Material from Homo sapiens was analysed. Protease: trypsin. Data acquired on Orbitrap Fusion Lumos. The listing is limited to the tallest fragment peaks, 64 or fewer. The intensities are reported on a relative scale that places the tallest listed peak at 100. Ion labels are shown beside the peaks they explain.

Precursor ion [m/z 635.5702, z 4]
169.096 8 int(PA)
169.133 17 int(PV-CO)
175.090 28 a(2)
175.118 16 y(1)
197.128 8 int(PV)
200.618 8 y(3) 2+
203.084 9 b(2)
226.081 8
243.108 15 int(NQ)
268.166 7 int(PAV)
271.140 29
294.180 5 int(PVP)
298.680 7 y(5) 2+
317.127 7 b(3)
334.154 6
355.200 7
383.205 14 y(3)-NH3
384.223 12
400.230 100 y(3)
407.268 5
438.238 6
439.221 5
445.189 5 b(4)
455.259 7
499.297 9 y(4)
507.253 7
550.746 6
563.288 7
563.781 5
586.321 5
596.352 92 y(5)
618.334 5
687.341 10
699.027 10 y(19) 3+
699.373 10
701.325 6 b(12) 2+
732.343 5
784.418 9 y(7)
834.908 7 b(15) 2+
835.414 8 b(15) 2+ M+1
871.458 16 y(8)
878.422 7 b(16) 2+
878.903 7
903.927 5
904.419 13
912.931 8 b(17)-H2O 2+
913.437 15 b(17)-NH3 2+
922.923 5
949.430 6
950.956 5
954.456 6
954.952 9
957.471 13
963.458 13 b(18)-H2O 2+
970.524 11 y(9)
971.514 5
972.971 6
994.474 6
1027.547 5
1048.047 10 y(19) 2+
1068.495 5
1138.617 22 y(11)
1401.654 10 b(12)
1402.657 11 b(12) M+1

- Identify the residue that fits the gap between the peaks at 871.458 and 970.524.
  The spacing of 99.066 matches valine (V), whose residue mass is 99.068.

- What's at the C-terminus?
  Arginine, i.e. R.

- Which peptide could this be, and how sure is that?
  AMNQPLNHMNLHPAVSSTPVPQR (prob. 0.99)

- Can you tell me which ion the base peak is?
  The signal at m/z 400.230 is annotated y(3): the last 3 residues (PQR), charge 1+.

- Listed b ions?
  b2, b3, b4, b12, b15 and b16.

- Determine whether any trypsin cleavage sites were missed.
  Missed sites: 0.

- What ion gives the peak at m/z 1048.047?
  m/z 1048.047, ion y(19) 2+, the last 19 residues (PLNHMNLHPAVSSTPVPQR), charge 2+.